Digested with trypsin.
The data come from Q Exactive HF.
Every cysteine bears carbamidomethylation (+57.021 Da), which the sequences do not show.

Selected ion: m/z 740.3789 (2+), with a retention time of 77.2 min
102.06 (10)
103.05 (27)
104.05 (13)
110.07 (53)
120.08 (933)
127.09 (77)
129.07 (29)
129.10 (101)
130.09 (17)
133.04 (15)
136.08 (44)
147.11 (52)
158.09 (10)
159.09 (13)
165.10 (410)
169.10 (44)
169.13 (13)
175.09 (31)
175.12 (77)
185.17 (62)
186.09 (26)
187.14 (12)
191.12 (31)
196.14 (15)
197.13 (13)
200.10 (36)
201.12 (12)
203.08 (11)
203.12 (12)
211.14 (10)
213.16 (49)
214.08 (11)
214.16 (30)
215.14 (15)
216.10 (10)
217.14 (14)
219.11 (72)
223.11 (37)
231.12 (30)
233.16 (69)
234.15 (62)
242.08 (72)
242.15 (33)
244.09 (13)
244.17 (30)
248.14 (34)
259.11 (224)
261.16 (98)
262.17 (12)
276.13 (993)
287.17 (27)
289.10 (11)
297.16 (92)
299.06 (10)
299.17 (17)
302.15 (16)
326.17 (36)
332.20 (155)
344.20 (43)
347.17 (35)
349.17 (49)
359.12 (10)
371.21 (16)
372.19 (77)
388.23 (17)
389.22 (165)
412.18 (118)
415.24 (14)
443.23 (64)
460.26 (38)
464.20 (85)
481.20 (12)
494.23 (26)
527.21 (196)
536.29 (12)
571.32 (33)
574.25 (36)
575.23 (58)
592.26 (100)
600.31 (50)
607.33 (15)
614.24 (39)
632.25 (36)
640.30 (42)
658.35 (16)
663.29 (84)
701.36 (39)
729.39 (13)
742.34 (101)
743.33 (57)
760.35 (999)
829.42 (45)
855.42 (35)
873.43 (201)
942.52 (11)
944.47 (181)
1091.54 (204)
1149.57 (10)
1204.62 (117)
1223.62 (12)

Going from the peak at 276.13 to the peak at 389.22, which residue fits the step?
The gap amounts to 113.09; the matching residue is leucine or isoleucine (L/I) at residue mass 113.08.

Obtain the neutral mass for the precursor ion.
1478.743 Da [(m/z − 1.00728) × 2].

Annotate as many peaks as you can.
ion	m/z
y1	147.11
y2	234.15
y3	349.17
y4	464.20
y5	592.26
y6	663.29
y7	760.35
y8	873.43
y9	944.47
y10	1091.54
y11	1204.62
b2	276.13
b3	389.22
b4	536.29
b5	607.33
y1-H2O	129.10
y1-NH3	130.09
y5-H2O	574.25
y5-NH3	575.23
y7-H2O	742.34
y7-NH3	743.33
y8-H2O	855.42
b2-NH3	259.11
b3-H2O	371.21
b3-NH3	372.19
a2	248.14
int PA	169.10
int FA-CO	191.12
int AQ	200.10
int LP	211.14
int QI-CO	214.16
int QD-CO	216.10
int FA	219.11
int IF-CO	233.16
int QI	242.15
int QD	244.09
int IF	261.16
int PAQ	297.16
int IFA	332.20
int QDD	359.12
int PAQD	412.18
int QIFA	460.26
int PAQDD	527.21
int PAQDDS	614.24
imm. F	120.08

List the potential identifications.
FQIFALPAQDDSK
P(correct): 0.99
Alternative assignments: nothing close

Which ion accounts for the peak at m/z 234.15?
The m/z 234.15 peak is y2, meaning the last 2 residues (SK), charge 1+.